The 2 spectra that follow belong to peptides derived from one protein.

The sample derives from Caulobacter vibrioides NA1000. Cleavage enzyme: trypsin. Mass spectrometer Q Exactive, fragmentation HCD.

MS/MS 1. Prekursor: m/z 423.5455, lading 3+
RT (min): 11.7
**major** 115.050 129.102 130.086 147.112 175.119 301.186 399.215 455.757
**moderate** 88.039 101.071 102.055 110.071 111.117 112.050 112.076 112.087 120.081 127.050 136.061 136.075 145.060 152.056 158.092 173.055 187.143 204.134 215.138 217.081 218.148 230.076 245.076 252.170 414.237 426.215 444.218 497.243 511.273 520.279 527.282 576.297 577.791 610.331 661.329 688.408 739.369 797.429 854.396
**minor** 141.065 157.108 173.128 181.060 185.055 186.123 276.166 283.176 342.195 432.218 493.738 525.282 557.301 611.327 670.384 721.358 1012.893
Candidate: GGDELNRPEPGK
P(correct): 0.99
Peak identities:
88.039  immonium D
102.055  immonium E
112.087  immonium R-NH3
115.050  b2
129.102  y1-H2O
130.086  y1-NH3
145.060  internal GD-CO
147.112  y1
173.055  internal GD
186.123  y2-H2O
204.134  y2
217.081  internal DE-CO
230.076  b3
245.076  internal DE
283.176  y3-H2O
301.186  y3
342.195  y6++
399.215  y7++
455.757  y8++
497.243  internal NRPE
511.273  y9-H2O++
520.279  y9++
527.282  y5
577.791  y10++
797.429  y7

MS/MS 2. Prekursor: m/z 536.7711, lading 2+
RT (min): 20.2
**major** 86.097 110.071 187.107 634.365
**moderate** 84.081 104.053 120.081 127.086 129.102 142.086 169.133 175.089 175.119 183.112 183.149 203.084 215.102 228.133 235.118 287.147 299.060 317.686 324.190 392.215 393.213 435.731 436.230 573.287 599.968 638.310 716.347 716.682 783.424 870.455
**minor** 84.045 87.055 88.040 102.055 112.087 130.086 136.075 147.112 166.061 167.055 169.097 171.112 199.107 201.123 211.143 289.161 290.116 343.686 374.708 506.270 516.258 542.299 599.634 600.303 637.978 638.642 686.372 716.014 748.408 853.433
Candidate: MASPLHFGGR
P(correct): 0.99
Peak identities:
86.097  immonium L/I
104.053  immonium M
110.071  immonium H
112.087  immonium R-NH3
120.081  immonium F
175.089  a2
175.119  y1
183.149  internal PL-CO
203.084  b2
211.143  internal PL
287.147  y5++
289.161  y3
290.116  b3
343.686  y6++
392.215  y7++
435.731  y8++
436.230  y4
573.287  y5
686.372  y6
783.424  y7
853.433  y8-NH3
870.455  y8

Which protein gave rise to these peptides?
Glucose / sorbosone dehydrogenase (CCNA_01575, A0A0H3C7S1).

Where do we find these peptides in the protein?
MASPLHFGGR (178-187), GGDELNRPEPGK (275-286).

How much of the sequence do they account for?
22 of its 408 residues (5%).